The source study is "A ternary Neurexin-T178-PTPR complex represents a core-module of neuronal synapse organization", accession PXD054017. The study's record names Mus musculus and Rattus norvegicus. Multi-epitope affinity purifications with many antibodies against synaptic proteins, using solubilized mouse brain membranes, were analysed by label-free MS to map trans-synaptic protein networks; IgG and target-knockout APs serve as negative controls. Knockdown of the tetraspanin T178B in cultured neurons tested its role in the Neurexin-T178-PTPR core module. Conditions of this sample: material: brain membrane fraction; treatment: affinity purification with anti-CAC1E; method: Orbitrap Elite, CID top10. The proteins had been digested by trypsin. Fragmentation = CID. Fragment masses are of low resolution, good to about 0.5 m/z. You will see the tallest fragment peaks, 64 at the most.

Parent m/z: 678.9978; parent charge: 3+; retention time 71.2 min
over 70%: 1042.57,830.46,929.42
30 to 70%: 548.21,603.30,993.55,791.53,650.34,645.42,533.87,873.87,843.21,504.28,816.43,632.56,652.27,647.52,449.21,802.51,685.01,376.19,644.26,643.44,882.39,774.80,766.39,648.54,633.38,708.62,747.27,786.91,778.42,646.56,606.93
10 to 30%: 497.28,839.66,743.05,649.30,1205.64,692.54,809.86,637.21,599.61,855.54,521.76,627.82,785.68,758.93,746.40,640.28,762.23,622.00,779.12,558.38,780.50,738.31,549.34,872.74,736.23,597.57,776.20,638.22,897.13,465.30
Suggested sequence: [+27.9949]-NRPSFDAILYYYQSGGR
ID confidence: weak
Alternatives: NRPS[+27.9949]FDAILYYYQSGGR (very weak)
The fragments leave the site open.
Explained peaks for the leading candidate: 376.19 (y4), 504.28 (y5), 830.46 (y7), 993.55 (y8), 497.28 (y8^2+), 816.43 (b7), 929.42 (b8), 1042.57 (b9), 521.76 (b9^2+), 1205.64 (b10), 603.30 (b10^2+), 685.01 (b11^2+), 766.39 (b12^2+), 873.87 (b14^2+), 465.30 (b8^2+ or b4-H2O)